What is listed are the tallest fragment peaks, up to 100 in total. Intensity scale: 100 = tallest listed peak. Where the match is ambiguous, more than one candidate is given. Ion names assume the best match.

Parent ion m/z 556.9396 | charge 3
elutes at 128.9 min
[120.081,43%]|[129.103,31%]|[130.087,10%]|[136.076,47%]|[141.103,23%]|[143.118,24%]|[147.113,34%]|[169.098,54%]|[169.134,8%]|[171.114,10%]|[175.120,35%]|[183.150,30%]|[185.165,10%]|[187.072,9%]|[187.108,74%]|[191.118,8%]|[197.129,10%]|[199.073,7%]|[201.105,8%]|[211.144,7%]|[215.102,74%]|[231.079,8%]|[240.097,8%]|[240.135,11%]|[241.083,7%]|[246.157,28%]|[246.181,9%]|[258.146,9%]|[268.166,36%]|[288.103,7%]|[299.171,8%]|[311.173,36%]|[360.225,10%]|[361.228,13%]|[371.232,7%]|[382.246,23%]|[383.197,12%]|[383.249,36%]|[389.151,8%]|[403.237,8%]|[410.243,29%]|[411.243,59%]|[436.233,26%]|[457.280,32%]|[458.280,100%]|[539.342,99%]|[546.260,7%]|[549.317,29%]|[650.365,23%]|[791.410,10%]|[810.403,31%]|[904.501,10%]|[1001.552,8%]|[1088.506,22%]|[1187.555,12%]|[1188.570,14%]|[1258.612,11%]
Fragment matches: 175.12 -> y1 +R, 436.23 -> y3 +NF, 549.32 -> y4 +L, 650.37 -> y5 +T, 810.40 -> y6 +C(+57.02), 1187.56 -> y9 +VYD, 215.10 -> b2 +DV, 187.11 -> a2, 268.17 -> int(VPA), 546.26 -> int(PAVYD), 120.08 -> imm(F), 136.08 -> imm(Y)
Ranked matches:
  DVVPAVYDC(+57.02)TLNFR [99%]
Molecular formula: C74H113N19O23S | Explained intensity: 32% | Bond coverage: 7 of 13 | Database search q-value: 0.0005 | Taxon: Mus musculus | Residues the ladder does not order: D1-V2, V3-A5, V6-D8, N12-F13

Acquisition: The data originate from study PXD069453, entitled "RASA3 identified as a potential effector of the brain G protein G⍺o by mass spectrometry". Taxon: Mus musculus. Digestion of the proteins employed trypsin. Instrument: Q Exactive Plus.